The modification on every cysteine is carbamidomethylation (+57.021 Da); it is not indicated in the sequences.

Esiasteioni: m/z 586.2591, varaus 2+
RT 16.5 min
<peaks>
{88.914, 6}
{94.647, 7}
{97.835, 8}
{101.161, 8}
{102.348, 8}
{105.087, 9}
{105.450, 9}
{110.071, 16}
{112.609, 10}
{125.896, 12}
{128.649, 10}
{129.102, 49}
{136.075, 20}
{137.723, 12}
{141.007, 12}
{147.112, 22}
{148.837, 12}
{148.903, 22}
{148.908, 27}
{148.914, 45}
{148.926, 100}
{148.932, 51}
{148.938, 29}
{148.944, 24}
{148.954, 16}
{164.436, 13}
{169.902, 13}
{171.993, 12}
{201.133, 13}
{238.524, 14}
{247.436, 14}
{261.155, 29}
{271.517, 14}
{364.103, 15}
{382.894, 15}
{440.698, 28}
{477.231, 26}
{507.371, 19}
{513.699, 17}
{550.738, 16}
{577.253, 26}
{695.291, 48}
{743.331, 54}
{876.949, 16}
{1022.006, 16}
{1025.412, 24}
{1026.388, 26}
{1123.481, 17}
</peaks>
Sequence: AGYHHESENK (almost certain)
Elemental formula: C49H70N16O18
Calculated monoisotopic mass: 1170.5054 Da
Mass error: -1.5 ppm
Explained intensity: 35%
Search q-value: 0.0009
Order not shown by the fragments: G2-Y3, H5-E6, S7-E8
Matched peaks: Imm-H 110.07; y1-H2O+ 129.10; Imm-Y 136.08; y1+ 147.11; y2+ 261.16; y7++ 440.70; y4+ 477.23; y9++ 550.74; precursor-H2O++ 577.25; b6+ 695.29; y6+ 743.33; b9+ 1025.41

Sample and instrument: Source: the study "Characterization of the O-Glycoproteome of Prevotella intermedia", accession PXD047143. Organism of origin: Prevotella intermedia ATCC 25611 = DSM 20706. The sample: strain: ATCC 25611. Cleaved with trypsin. MS used: Orbitrap Fusion Lumos.